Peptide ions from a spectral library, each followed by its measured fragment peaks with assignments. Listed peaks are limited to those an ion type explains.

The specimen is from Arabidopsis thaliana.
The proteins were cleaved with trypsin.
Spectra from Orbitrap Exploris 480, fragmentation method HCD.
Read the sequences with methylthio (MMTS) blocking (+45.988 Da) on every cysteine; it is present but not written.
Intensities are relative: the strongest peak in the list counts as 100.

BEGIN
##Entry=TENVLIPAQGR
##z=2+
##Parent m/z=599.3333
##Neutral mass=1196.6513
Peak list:
175.120;5% "y1"
203.103;18% "a2"
231.098;26% "b2"
297.156;4% "internal-PAQ"
327.203;8% "internal-NVL"
343.163;2% "internal-ENV"
345.141;32% "b3"
416.215;10% "a4"
426.200;3% "b4-H2O"
444.210;16% "b4"
511.262;9% "y5-NH3"
528.290;100% "y5"
539.282;4% "b5-H2O"
540.265;4% "b5-NH3"
557.292;6% "b5"
641.374;45% "y6"
754.459;74% "y7"
853.527;14% "y8"
967.569;21% "y9"
END
Chance of being right: 99%